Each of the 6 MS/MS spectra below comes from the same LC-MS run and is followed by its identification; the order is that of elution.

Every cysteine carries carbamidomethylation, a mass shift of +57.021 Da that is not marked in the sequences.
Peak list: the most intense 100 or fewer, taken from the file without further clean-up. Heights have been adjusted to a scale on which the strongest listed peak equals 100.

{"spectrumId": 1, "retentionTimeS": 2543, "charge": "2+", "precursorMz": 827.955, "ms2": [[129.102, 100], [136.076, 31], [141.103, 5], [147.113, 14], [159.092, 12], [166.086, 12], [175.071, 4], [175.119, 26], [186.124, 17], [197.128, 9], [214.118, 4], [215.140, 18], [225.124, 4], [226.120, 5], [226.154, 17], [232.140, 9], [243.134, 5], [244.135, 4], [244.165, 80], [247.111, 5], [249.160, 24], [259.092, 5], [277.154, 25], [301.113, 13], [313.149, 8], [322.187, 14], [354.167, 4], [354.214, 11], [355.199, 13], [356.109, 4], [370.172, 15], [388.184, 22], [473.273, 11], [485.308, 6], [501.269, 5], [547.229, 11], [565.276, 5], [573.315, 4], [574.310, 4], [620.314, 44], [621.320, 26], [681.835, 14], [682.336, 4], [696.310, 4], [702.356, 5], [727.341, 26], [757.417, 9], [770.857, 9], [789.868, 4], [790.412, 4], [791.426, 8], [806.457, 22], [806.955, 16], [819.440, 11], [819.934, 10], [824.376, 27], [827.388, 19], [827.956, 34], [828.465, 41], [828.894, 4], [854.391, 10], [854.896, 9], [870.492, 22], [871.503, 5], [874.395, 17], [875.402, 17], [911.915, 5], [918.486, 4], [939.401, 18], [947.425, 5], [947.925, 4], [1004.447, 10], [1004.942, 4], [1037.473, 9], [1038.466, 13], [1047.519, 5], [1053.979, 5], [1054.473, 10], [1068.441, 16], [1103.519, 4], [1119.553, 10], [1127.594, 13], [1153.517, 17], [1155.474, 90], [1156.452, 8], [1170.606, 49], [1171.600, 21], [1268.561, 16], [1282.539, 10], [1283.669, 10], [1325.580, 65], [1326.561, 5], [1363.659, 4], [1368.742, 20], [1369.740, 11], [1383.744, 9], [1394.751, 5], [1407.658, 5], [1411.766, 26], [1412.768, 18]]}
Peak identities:
mz,ion
129.102,y1-18
147.113,y1
226.154,y2-18
244.165,y2
354.214,y3-18
355.199,y3-17
485.308,y4
757.417,b6
819.440,prec-17^2
827.956,prec^2
870.492,b7
871.503,b7+i
1170.606,b10
1171.600,b10+i
1283.669,b11
1383.744,y12-18
Suggested sequence: RPK(carb)NFAIGQDIQPK (probable, 90%)
Calculated monoisotopic mass: 1653.8951 Da; Bonds covered: 6 of 13; Protein: 60S ribosomal protein L7a (DPMN_156138, A0A9D4J7A4); Protein positions: 35-48; Protein's organism: Dreissena polymorpha

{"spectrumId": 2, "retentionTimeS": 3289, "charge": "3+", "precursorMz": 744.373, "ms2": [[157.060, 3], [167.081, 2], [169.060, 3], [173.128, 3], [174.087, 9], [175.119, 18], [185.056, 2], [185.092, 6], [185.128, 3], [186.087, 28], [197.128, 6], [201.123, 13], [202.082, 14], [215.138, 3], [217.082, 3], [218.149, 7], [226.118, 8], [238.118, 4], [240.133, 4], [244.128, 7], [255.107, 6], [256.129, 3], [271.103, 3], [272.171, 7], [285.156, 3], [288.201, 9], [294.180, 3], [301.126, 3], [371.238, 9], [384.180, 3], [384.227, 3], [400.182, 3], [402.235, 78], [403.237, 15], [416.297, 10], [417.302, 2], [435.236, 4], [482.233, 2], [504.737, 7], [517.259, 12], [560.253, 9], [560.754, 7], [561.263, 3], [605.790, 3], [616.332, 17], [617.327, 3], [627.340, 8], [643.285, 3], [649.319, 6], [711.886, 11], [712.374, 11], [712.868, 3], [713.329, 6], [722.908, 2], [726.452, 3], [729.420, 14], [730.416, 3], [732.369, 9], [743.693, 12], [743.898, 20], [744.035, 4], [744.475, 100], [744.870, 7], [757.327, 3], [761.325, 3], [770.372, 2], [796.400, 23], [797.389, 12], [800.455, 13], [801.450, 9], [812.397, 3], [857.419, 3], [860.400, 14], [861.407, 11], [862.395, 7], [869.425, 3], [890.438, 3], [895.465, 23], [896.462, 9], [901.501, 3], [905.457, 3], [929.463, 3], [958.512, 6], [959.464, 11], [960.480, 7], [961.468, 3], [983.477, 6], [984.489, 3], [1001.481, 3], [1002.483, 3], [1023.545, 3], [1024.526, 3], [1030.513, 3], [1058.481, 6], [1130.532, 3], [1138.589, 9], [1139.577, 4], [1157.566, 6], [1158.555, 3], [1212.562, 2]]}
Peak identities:
mz,ion
174.087,a2
185.056,b2-17
201.123,y2-17
202.082,b2
218.149,y2
238.118,int. PSA-18
256.129,int. PSA
271.103,b3-18
384.180,b4-18
384.227,y4-18
402.235,y4
403.237,y4+i
517.259,y5
616.332,y6
712.374,y7-17
729.420,y7
744.035,prec^3
797.389,b7-18
800.455,y8
857.419,b17^2
901.501,y9
958.512,y10
983.477,b9-18
1001.481,b9
1002.483,b9+i
1058.481,b10
1157.566,b11
Suggested sequence: NSSLLYHGEGVN(deam)GTALVDPSAK with an M+1 precursor (probable, 90%)
Calculated monoisotopic mass: 2229.0913 Da; Bonds covered: 12 of 21; Protein: mannose-1-phosphate guanylyltransferase (DPMN_005104, A0A9D4MRI8); Protein positions: 240-261; Protein's organism: Dreissena polymorpha

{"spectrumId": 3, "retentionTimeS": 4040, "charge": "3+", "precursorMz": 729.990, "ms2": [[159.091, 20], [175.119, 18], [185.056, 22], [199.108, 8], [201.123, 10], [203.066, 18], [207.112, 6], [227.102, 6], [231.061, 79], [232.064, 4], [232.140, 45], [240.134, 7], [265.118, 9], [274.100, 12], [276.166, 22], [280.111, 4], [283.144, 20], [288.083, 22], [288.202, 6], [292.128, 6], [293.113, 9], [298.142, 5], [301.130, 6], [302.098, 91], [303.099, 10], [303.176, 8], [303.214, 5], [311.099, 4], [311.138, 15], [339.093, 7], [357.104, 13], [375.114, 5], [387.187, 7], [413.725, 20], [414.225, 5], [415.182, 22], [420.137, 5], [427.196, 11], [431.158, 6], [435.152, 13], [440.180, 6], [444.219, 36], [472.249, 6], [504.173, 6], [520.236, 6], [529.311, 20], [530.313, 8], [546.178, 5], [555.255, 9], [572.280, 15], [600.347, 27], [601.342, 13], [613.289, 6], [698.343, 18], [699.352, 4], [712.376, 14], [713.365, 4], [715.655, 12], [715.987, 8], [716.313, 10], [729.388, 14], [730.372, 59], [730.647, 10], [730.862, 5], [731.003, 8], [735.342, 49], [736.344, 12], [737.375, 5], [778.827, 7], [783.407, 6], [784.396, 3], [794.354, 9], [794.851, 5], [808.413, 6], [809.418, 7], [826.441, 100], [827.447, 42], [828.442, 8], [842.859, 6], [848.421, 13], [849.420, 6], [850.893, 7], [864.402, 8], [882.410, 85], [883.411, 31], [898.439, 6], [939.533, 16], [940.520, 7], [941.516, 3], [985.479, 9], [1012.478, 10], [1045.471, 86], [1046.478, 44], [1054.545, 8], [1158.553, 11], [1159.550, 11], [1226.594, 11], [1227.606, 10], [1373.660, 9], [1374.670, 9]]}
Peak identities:
mz,ion
203.066,a2
231.061,b2
232.064,b2+i
288.083,b3
292.128,int. GSF
298.142,int. PEA
303.214,y2
357.104,b4-18
375.114,b4
413.725,y7^2
414.225,y7^2+i
435.152,int. FGDD
440.180,int. FYE
504.173,b5-18
529.311,y4
530.313,y4+i
600.347,y5
809.418,y7-17
826.441,y7
827.447,y7+i
939.533,y8
1054.545,y9
1226.594,y11
1227.606,y11+i
1373.660,y12
1374.670,y12+i
Suggested sequence: DDGSFYEFGDDIPEAPERK with an M+1 precursor (secure, 99%)
Calculated monoisotopic mass: 2185.9440 Da; Bonds covered: 11 of 18; Protein: Asparagine--tRNA ligase, cytoplasmic (DPMN_115453, A0A9D4QSH3); Protein positions: 417-435; Protein's organism: Dreissena polymorpha

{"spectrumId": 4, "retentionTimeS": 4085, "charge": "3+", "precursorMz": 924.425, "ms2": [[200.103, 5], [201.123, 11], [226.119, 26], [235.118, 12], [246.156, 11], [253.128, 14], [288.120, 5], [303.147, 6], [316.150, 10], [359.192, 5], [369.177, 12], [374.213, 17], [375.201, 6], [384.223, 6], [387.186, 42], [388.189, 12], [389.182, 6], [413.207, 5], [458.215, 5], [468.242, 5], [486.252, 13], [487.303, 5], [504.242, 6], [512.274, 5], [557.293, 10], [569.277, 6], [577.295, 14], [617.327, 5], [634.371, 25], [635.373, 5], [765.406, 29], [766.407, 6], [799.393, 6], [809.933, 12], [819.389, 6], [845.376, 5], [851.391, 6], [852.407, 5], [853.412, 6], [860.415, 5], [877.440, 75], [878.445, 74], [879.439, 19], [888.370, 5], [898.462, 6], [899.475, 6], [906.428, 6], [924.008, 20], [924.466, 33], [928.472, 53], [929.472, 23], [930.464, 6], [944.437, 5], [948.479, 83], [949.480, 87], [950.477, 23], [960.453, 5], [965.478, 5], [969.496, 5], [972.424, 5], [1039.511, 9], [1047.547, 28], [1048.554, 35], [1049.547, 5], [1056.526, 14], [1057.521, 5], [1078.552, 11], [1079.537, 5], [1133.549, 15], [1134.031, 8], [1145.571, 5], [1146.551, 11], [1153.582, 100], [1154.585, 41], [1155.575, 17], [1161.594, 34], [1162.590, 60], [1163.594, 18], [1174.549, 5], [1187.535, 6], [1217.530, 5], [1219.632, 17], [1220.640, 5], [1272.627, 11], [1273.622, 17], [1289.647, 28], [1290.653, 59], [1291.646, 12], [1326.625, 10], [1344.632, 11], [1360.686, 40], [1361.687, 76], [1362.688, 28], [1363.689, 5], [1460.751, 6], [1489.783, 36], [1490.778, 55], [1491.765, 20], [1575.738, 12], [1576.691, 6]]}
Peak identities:
mz,ion
303.147,b2
374.213,y3
487.303,y4
577.295,y9^2
634.371,y5
635.373,y5+i
765.406,y6
766.407,y6+i
888.370,b7
928.472,y7
929.472,y7+i
1039.511,y8-17
1056.526,y8
1057.521,y8+i
1153.582,y9
1154.585,y9+i
1217.530,b10
Suggested sequence: MK(carb)EFGDHVTEGQTDPQYMFLAQR (probable, 85%)
Calculated monoisotopic mass: 2770.2479 Da; Bonds covered: 10 of 22; Protein: Uncharacterized protein (DPMN_099614, A0A9D4LE84); Protein positions: 1-23; Protein's organism: Dreissena polymorpha

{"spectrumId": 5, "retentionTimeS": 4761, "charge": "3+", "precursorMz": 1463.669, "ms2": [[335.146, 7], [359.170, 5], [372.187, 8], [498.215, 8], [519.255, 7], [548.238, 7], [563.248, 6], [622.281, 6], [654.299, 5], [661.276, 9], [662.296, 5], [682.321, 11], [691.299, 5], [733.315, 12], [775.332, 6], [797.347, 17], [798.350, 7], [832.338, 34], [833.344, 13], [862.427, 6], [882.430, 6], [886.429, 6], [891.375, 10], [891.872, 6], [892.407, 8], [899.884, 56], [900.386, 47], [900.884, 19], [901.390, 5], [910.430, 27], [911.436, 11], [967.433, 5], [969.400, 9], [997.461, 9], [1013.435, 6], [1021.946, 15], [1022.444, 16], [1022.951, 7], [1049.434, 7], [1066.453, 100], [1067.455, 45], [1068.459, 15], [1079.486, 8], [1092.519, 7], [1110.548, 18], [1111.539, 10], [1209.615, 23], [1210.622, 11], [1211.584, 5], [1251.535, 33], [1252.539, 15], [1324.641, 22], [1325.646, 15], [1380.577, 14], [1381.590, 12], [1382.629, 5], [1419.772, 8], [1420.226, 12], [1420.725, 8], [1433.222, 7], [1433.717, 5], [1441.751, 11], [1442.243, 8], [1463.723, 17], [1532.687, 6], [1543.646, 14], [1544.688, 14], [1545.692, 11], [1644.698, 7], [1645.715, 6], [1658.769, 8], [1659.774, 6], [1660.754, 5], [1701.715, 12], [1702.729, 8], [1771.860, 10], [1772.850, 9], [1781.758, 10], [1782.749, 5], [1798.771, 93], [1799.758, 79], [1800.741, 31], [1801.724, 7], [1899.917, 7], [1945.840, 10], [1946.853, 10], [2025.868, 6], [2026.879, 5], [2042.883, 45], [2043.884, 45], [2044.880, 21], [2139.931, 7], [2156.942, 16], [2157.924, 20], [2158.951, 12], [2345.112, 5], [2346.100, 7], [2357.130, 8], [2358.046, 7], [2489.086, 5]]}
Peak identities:
mz,ion
335.146,y2
359.170,int. NPF
372.187,b3
498.215,y3
519.255,b4
548.238,int. PGTYE
661.276,y4
682.321,b5
775.332,y5
797.347,b6
798.350,b6+i
832.338,y6
833.344,y6+i
886.429,b15^2
891.375,y15-17^2
891.872,y15-17^2+i
892.407,b7-18
899.884,y15^2
900.386,y15^2+i
900.884,y15^2+2i
901.390,y15^2+3i
910.430,b7
911.436,b7+i
969.400,y7
997.461,b8
1013.435,y17-17^2
1021.946,y17^2
1022.444,y17^2+i
1022.951,y17^2+2i
1049.434,y8-17
1066.453,y8
1067.455,y8+i
1068.459,y8+2i
1110.548,b9
1209.615,b10
1210.622,b10+i
1251.535,y10
1252.539,y10+i
1324.641,b11
1325.646,b11+i
1380.577,y11
1381.590,y11+i
1543.646,y12
1644.698,y13
1645.715,y13+i
1658.769,b14
1659.774,b14+i
1701.715,y14
1702.729,y14+i
1771.860,b15
1772.850,b15+i
1781.758,y15-17
1782.749,y15-17+i
1798.771,y15
1899.917,b16
1945.840,y16
1946.853,y16+i
2025.868,y17-17
2026.879,y17-17+i
2042.883,y17
2043.884,y17+i
2044.880,y17+2i
2139.931,y18-17
2156.942,y18
2345.112,b20
2346.100,b20+i
Suggested sequence: KQDFYDISLVDGYNIQMSINPFPGTYEGQPHGNYYCR with an M+2 precursor (secure, 99%)
Calculated monoisotopic mass: 4385.9786 Da; Bonds covered: 28 of 36; Protein: Thaumatin-like protein (DPMN_098697, A0A9D4LCL7); Protein positions: 108-144; Protein's organism: Dreissena polymorpha

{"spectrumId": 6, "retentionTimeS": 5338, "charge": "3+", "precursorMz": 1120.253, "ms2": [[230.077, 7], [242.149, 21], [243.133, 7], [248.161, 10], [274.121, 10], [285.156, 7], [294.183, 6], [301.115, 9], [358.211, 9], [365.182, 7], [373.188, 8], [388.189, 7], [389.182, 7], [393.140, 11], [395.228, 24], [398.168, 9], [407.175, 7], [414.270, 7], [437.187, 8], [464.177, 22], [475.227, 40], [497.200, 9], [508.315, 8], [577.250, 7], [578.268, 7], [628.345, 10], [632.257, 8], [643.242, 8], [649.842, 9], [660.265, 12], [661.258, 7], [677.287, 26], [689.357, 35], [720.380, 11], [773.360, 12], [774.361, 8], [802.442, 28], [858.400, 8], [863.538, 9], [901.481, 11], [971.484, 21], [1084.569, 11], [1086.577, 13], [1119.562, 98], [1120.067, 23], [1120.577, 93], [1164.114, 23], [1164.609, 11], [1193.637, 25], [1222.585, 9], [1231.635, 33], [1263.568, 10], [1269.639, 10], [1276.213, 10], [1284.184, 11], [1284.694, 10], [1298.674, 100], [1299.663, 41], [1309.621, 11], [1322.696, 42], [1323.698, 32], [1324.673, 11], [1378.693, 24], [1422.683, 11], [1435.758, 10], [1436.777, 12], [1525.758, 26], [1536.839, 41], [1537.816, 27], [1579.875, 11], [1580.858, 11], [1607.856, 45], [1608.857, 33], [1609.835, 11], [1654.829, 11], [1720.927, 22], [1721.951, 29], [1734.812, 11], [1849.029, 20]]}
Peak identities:
mz,ion
248.161,y2
285.156,b3
301.115,int. ADN
393.140,int. DNY
395.228,y3
464.177,int. ADNY
497.200,b5-17
508.315,y4
660.265,b6-17
677.287,b6
773.360,b7-17
774.361,b7-17+i
863.538,y7
1193.637,y10
1284.184,y23^2
1284.694,y23^2+i
1322.696,y11
1323.698,y11+i
1435.758,y12
1536.839,y13
1607.856,y14
1608.857,y14+i
1720.927,y15
1849.029,y16
Suggested sequence: NVADNYIQISSGFVQLATIENTDLNKIFTK with an M+2 precursor (probable, 90%)
Calculated monoisotopic mass: 3355.7300 Da; Bonds covered: 14 of 29; Protein: Sorting nexin/Vps5-like C-terminal domain-containing protein (DPMN_098889, A0A9D4R6S2); Protein positions: 68-97; Protein's organism: Dreissena polymorpha

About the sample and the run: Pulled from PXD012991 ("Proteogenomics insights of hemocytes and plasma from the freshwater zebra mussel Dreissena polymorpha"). Sample species: Dreissena polymorpha. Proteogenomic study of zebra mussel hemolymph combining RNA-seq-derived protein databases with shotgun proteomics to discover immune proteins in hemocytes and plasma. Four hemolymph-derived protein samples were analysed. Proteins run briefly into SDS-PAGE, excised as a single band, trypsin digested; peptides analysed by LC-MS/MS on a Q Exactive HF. For digestion, trypsin was used.